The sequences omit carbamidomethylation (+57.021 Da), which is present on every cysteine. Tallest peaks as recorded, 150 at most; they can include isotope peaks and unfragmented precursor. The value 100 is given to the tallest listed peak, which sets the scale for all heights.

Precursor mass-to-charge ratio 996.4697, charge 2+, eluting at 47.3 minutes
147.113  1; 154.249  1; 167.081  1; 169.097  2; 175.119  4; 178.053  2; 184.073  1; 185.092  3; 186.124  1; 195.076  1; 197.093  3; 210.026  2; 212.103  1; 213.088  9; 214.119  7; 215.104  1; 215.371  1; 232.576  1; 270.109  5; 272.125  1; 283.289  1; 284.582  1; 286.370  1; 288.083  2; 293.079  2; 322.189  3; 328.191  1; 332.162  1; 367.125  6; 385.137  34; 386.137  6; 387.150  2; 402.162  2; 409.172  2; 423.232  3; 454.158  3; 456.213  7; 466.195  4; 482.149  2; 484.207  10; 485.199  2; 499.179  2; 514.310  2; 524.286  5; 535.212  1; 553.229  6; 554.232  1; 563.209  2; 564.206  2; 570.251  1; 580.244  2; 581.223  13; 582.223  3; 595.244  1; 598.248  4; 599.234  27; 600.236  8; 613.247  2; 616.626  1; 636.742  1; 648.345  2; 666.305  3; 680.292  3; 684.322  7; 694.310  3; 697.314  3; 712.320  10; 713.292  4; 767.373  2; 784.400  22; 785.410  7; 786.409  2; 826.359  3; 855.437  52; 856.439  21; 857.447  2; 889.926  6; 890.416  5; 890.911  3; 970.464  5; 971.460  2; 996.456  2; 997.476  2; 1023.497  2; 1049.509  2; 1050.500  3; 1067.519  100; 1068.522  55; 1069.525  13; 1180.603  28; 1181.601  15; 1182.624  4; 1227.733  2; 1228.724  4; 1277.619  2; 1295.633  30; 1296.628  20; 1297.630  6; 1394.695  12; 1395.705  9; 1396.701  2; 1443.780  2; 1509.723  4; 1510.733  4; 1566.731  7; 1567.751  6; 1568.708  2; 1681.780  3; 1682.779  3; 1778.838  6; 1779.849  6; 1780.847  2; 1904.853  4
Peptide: VNPDGDVDLPDAPYTTFR
Conf.: almost certain
Molecular formula: C88H130N22O31 | Monoisotopic mass: 1990.9272 Da | Explained intensity: 82% | Cleavages seen: 15 of 17 | From protein: Deacetylase sirtuin-type domain-containing protein (FUG_LOCUS407406, A0A2H3HLQ2) | Neutral mass: 1990.925 Da
What each peak is: 175.119 (y1); 322.189 (y2); 423.232 (y3); 524.286 (y4); 784.400 (y6); 855.437 (y7); 970.464 (y8); 1067.519 (y9); 1180.603 (y10); 1295.633 (y11); 1394.695 (y12); 1509.723 (y13); 1566.731 (y14); 1681.780 (y15); 1778.838 (y16); 889.926 (y16^2); 214.119 (b2); 598.248 (b6); 697.314 (b7); 767.373 (y6-17); 1049.509 (y9-18); 1050.500 (y9-17); 1277.619 (y11-18); 197.093 (b2-17); 409.172 (b4-17); 466.195 (b5-17); 580.244 (b6-18); 581.223 (b6-17); 680.292 (b7-17); 186.124 (a2); 570.251 (a6); 169.097 (internal AP); 185.092 (internal PD-28); 212.103 (internal NP); 213.088 (internal PD); 215.104 (internal DV); 270.109 (internal PDG); 272.125 (internal GDV); 288.083 (internal DGD); 332.162 (internal APY); 385.137 (internal PDGD); 387.150 (internal DGDV); 484.207 (internal PDGDV); 599.234 (internal PDGDVD); 386.137 (internal PDGD M+1); 582.223 (b6-17 M+1); 600.236 (internal PDGDVD M+1); 856.439 (y7 M+1); 857.447 (y7 M+2); 971.460 (y8 M+1); 1068.522 (y9 M+1); 1069.525 (y9 M+2); 1181.601 (y10 M+1); 1296.628 (y11 M+1); 1297.630 (y11 M+2); 1395.705 (y12 M+1); 1396.701 (y12 M+2); 1510.733 (y13 M+1); 1682.779 (y15 M+1); 1779.849 (y16 M+1); 1780.847 (y16 M+2)

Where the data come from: Source organism: Fusarium graminearum. Recorded for this sample: extract: stress granule-enriched fraction. Digested with trypsin. Measurements were performed with Q Exactive as the instrument.